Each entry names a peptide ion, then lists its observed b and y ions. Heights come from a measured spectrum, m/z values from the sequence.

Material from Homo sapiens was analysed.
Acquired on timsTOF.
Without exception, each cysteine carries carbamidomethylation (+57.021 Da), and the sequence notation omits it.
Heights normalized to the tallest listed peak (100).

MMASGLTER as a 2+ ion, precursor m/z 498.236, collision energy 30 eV
263.09 56.0 b2
304.16 29.0 y2
334.13 27.5 b3
405.21 36.5 y3
518.29 33.5 y4
575.31 24.0 y5
662.35 94.5 y6
733.38 100.0 y7
864.42 23.0 y8

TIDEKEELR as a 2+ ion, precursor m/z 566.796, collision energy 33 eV
288.20 16.6 y2
417.25 44.2 y3
546.29 27.7 y4
587.30 10.1 b5
674.38 36.9 y5
716.35 25.3 b6
803.43 65.4 y6
845.39 4.1 b7
918.45 100.0 y7
958.47 14.7 b8
1031.54 17.1 y8

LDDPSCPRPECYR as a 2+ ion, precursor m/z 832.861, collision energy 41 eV
498.21 44.3 y3
528.23 47.5 b5
627.26 86.1 y4
688.26 26.2 b6
724.31 100.0 y5
880.41 46.7 y6
941.41 68.0 b8
1167.51 27.9 b10
1327.54 8.2 b11

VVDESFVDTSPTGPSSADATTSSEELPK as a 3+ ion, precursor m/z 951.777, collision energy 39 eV
244.17 8.3 y2
357.25 62.5 y3
443.21 22.5 b4
530.25 46.7 b5
615.33 42.5 y5
677.31 79.2 b6
702.37 59.2 y6
760.36 47.5 y15 2+
776.38 100.0 b7
788.87 94.2 y16 2+
789.40 43.3 y7
887.92 51.7 y18 2+
890.45 61.7 y8
891.41 85.0 b8
931.44 84.2 y19 2+
991.49 41.7 y9
1039.47 52.5 y21 2+
1062.53 29.2 y10
1079.49 57.5 b10
1177.56 62.5 y11
1206.06 37.5 y24 2+
1248.60 22.5 y12
1277.59 61.7 b12

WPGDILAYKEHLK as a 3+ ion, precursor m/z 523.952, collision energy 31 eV
397.26 59.3 y3
409.23 100.0 y6 2+
456.19 51.7 b4
526.30 29.0 y4
557.83 25.5 y9 2+
569.27 58.6 b5
643.86 53.1 y11 2+
654.39 62.1 y5
692.39 88.3 y12 2+
817.46 38.6 y6
888.49 46.9 y7
1001.58 17.9 y8
1286.71 30.3 y11

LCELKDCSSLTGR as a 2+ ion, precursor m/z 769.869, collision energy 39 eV
333.19 52.1 y3
403.16 100.0 b3
516.25 44.2 b4
620.34 45.4 y6
644.34 5.5 b5
759.37 31.9 b6
780.37 55.2 y7
895.39 37.4 y8
1023.49 25.1 y9
1136.57 32.5 y10
1265.62 27.6 y11

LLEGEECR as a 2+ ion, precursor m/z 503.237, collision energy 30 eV
227.18 27.9 b2
335.15 26.2 y2
356.22 14.5 b3
464.19 42.2 y3
593.23 13.4 y4
650.26 51.4 y5
779.30 100.0 y6
892.38 33.9 y7